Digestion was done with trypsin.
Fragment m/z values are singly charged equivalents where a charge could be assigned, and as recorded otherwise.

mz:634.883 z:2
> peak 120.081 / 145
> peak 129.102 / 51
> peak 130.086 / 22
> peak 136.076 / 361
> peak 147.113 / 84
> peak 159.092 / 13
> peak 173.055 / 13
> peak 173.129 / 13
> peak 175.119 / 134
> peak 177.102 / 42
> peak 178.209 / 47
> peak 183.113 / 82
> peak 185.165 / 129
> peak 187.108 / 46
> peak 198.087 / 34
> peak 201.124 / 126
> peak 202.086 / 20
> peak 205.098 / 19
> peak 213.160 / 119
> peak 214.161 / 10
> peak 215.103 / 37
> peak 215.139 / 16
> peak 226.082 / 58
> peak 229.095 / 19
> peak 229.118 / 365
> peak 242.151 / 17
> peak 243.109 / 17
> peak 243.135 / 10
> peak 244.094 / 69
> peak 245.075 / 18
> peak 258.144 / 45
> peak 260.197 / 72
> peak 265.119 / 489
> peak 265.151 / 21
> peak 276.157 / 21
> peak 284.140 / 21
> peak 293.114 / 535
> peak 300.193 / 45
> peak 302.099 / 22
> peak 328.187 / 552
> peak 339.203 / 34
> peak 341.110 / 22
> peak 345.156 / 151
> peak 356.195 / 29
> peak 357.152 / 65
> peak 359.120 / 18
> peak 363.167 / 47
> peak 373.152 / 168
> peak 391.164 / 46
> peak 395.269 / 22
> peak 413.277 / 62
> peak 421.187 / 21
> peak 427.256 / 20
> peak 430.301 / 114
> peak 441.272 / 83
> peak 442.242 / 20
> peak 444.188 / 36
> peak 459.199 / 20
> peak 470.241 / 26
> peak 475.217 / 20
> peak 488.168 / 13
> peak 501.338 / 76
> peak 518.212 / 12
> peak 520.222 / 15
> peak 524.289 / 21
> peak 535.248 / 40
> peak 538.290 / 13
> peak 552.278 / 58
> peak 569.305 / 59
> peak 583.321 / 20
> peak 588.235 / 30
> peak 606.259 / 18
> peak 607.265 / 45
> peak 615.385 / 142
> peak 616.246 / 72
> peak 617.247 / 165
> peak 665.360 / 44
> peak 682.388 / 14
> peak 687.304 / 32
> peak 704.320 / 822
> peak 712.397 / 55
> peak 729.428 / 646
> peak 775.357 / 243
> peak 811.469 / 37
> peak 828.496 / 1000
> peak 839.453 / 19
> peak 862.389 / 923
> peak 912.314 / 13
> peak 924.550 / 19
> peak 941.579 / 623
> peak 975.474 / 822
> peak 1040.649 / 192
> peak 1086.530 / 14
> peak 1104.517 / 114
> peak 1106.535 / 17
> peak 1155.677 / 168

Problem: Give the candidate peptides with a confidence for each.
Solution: LDVLVNNAGILK - confident

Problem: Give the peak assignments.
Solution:
- y1-H2O, 129.10
- y1-NH3, 130.09
- y1, 147.11
- a2, 201.12
- b2, 229.12
- int. AGI, 242.15
- int. NAG, 243.11
- y2, 260.20
- a3, 300.19
- b3, 328.19
- int. NAGI, 356.20
- int. NNAG, 357.15
- y4-NH3, 413.28
- int. DVLV, 427.26
- y4, 430.30
- b4, 441.27
- y5, 501.34
- y6, 615.39
- y7-NH3, 712.40
- y7, 729.43
- y8-NH3, 811.47
- y8, 828.50
- y9-NH3, 924.55
- y9, 941.58
- y10, 1040.65
- y11, 1155.68

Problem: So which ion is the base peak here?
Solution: The peak at m/z 828.496 is y8: the last 8 residues (VNNAGILK), charge 1+.

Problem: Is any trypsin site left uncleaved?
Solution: None present.

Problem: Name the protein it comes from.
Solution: Uncharacterized protein LOC113502859 (LOC113502859, A0A7E5WHZ8, Trichoplusia ni), residues 83 to 94 (shared; other genes: 1).

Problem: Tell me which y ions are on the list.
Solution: y1, y2, y4, y5, y6, y7, y8, y9, y10 and y11.